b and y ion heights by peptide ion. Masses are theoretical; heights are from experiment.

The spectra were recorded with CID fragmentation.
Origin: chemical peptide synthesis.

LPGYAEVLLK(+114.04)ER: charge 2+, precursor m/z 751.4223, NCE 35
268.166[1%] [b3]
304.162[7%] [y2]
431.229[6%] [b4]
500.793[1%] [y7++]
502.266[6%] [b5]
536.311[1%] [y8++]
546.299[35%] [y3]
617.843[11%] [y9++]
631.309[7%] [b6]
646.354[5%] [y10++]
659.383[38%] [y4]
694.880[100%] [y11++]
730.377[19%] [b7]
772.468[46%] [y5]
843.461[16%] [b8]
871.536[27%] [y6]
956.545[8%] [b9]
1000.579[31%] [y7]
1071.616[38%] [y8]
1198.683[5%] [b10]
1234.679[5%] [y9]
1291.700[16%] [y10]
1327.726[3%] [b11]
1388.753[1%] [y11]

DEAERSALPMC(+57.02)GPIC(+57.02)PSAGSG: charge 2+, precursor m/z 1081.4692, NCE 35
475.215[6%] [y6]
601.258[1%] [b5]
635.245[6%] [y7]
759.327[7%] [b7]
844.365[3%] [b15++]
845.382[4%] [y9]
859.395[1%] [y17++]
872.411[100%] [b8]
892.892[1%] [b16++]
902.404[8%] [y10]
936.408[3%] [b17++]
959.434[2%] [y19++]
969.464[1%] [b9]
971.926[7%] [b18++]
1000.437[4%] [b19++]
1023.956[6%] [y20++]
1043.953[6%] [b20++]
1062.434[5%] [y11]
1100.504[5%] [b10]
1193.475[1%] [y12]
1260.535[7%] [b11]
1290.528[83%] [y13]
1317.556[3%] [b12]
1403.612[7%] [y14]
1527.693[10%] [b14]
1687.724[10%] [b15]

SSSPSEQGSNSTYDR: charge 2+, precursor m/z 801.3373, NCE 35
290.146[2%] [y2]
453.209[5%] [y3]
554.257[5%] [y4]
575.231[2%] [b6]
641.289[8%] [y5]
670.789[100%] [y12++]
703.289[4%] [b7]
755.332[6%] [y6]
757.821[3%] [y14++]
760.311[2%] [b8]
842.364[5%] [y7]
899.385[21%] [y8]
961.386[2%] [b10]
1027.444[14%] [y9]
1048.418[1%] [b11]
1149.465[2%] [b12]
1156.487[5%] [y10]
1243.519[2%] [y11]
1312.529[1%] [b13]
1340.571[3%] [y12]
1427.603[2%] [y13]

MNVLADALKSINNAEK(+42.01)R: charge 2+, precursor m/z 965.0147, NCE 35
345.224[22%] [y2]
458.243[6%] [b4]
474.267[3%] [y3]
522.281[3%] [b10++]
529.280[5%] [b5]
545.304[5%] [y4]
551.304[3%] [y9++]
635.845[2%] [b12++]
643.365[10%] [y11++]
644.307[8%] [b6]
659.347[9%] [y5]
700.878[8%] [y12++]
715.344[13%] [b7]
728.385[2%] [b14++]
736.397[5%] [y13++]
773.390[34%] [y6]
792.939[20%] [y14++]
828.428[23%] [b8]
842.473[11%] [y15++]
886.474[32%] [y7]
899.495[2%] [y16++]
956.523[92%] [b9]
973.506[100%] [y8]
1043.555[14%] [b10]
1101.601[81%] [y9]
1156.639[6%] [b11]
1214.685[42%] [y10]
1270.682[5%] [b12]
1285.722[50%] [y11]
1384.725[5%] [b13]
1400.749[34%] [y12]
1455.762[4%] [b14]
1471.786[23%] [y13]
1584.870[16%] [y14]
1754.911[5%] [b16]